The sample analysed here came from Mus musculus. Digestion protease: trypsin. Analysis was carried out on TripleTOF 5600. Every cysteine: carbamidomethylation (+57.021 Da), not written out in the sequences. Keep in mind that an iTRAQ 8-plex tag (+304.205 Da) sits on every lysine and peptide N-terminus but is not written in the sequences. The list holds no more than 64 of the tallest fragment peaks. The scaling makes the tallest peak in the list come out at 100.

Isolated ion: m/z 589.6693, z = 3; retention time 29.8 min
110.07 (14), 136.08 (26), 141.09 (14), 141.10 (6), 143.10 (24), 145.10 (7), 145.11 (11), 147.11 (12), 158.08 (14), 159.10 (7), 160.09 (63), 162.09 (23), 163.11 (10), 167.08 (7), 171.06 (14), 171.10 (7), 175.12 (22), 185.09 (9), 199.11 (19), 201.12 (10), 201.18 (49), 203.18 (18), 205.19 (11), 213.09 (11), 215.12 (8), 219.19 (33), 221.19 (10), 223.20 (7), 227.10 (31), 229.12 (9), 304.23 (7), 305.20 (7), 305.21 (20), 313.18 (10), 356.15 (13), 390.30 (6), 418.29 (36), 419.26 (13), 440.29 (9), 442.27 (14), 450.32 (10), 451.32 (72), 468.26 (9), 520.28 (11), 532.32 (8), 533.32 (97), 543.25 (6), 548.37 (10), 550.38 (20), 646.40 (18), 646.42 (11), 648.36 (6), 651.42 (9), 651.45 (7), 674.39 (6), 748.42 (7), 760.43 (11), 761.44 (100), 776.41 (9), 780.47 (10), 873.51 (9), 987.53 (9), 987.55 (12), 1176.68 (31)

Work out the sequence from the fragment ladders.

Since the precursor at m/z 589.6693 has charge 3+, its neutral mass is 1765.986 Da.

y series, C-terminal end first, starting from the mass of water plus a proton (19.018):
y1 451.32: +432.30 = K(+304.21)
y2 550.38: +99.06 = V
y3 651.42: +101.04 = T
y4 780.47: +129.05 = E
What is left from the last y ion to MH+: 986.52 = a gap, left open

b ladder as read from the N-terminus, with a proton (1.007) as the base:
b1 418.29: +417.28 = L/I with the terminal +304.21
b2 533.32: +115.03 = D
b3 646.40: +113.08 = L/I
b4 761.44: +115.04 = D
b6 987.53: +226.09 = perhaps E + P (order unknown)

Result: LDLD<gap 226.09>ETVK, incomplete where a mass is shown. L stands for leucine or isoleucine, which have the same mass.

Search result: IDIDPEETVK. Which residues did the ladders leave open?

Gap 226.09 -> PE (226.095)
Peptide mass: 1765.992 Da (calculated).

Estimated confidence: 99%
Fragment matches: y1 at 451.32, y2 at 550.38, y3 at 651.42, y4 at 780.47, b1 at 418.29, b2 at 533.32, b3 at 646.40, b4 at 761.44, b6 at 987.53, a1 at 390.30, cleaved tag at 305.21